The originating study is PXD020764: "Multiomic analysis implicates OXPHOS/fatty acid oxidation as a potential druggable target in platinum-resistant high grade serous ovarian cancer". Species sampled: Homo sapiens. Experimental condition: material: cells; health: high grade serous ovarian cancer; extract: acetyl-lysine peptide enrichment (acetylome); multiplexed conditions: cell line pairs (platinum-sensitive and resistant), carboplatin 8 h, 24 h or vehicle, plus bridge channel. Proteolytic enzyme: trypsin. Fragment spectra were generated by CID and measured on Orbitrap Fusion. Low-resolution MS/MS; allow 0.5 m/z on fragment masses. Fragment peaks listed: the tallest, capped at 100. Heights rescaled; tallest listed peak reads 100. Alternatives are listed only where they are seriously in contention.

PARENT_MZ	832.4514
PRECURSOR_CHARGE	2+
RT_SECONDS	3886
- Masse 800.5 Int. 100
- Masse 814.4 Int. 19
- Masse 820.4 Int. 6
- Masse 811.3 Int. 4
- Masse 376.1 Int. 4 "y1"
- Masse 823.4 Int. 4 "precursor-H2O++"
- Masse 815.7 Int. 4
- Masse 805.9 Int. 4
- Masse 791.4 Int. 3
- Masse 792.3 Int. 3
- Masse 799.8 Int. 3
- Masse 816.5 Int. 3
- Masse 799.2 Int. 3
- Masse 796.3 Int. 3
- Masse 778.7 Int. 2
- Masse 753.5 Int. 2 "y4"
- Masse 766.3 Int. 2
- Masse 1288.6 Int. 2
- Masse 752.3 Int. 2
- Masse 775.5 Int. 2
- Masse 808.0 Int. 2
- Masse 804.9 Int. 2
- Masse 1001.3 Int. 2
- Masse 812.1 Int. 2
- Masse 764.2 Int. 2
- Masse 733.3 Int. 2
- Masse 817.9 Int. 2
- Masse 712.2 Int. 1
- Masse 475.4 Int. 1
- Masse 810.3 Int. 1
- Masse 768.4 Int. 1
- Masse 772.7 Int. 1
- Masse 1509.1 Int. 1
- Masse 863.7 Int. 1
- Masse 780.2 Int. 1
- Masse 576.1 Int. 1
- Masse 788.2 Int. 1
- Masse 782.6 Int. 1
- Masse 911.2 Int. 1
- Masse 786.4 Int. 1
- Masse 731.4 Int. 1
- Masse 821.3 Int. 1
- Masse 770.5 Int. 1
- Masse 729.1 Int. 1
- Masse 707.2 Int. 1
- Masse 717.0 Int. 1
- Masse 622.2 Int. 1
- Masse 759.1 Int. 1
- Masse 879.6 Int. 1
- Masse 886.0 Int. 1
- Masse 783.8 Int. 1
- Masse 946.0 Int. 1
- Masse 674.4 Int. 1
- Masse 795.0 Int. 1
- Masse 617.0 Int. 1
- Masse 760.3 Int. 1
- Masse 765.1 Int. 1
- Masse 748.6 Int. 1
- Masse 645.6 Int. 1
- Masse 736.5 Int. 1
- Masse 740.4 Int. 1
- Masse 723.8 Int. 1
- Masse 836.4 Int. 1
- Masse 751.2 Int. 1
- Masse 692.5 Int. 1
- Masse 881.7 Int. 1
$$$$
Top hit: [+229.1629]-SNYK[+42.0106]M[+15.9949]MFVK[+229.1629]
Posterior probability: 85%
Runners-up: anything else (prob. 15%)
Modifications: a TMT 6/10/11-plex tag on the N-terminus, acetylation on K4, oxidation on M5 and a TMT 6/10/11-plex tag on K9; Formula: C70[13C]8H124N14[15N]2O19S2; Theoretical neutral mass: 1662.8879 Da; Precursor mass error: +0.2 ppm; Matched intensity: 4%; Backbone bonds with an ion: 2 of 8; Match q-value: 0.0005; Species: Homo sapiens; Precursor neutral mass: 1662.888 Da; Stretches of unproven order: S1-M5, M6-V8